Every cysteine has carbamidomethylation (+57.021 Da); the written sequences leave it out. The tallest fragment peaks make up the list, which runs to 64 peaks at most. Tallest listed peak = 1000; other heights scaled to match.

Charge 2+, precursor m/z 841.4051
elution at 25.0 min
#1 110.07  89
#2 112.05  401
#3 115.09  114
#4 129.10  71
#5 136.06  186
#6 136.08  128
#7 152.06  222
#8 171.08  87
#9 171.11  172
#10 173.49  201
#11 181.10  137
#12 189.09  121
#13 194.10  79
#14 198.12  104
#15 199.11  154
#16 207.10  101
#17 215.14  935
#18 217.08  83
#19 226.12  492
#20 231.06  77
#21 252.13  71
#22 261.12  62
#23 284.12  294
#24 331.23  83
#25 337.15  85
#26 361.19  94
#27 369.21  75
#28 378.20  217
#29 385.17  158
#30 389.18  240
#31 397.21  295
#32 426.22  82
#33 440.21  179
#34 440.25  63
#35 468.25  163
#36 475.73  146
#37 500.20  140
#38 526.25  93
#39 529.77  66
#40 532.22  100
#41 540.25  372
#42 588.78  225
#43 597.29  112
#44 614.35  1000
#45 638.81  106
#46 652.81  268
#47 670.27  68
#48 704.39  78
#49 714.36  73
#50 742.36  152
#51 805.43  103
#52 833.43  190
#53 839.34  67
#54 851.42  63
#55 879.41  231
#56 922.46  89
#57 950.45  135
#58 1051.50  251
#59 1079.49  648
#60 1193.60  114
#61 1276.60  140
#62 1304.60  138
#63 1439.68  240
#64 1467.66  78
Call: MDERPIHAEPQYPV [almost certain]
PTMs: none | Molecular formula: C74H112N20O23S | Calculated mass: 1680.7930 Da | Precursor error: +1.6 ppm | Explained intensity: 44% | Bonds covered: 8 of 13 | Species: Homo sapiens | Measured neutral mass: 1680.796 Da
Peak labels:
y2: 215.14
b9: 1079.49
b9 2+: 540.25
b11 2+: 652.81
a9: 1051.50
int. PQY: 389.18
a12: 1439.68
b7: 879.41
b10 2+: 588.78
y3: 378.20
b7 2+: 440.21
b6: 742.36
b8 2+: 475.73
a11: 1276.60
b11: 1304.60
b8: 950.45
imm. Y: 136.08
b4: 532.22
imm. H: 110.07
a8: 922.46
b12: 1467.66
a6: 714.36
a7: 851.42

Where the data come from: The sample analysed here came from Homo sapiens. Sample conditions: strain: SH-SY5Y; material: conditioned culture medium (secretome); genotype: wild type; medium: serum-free RPMI. Proteolysis was carried out with trypsin. Tandem mass spectra were obtained on Orbitrap Fusion by means of HCD fragmentation.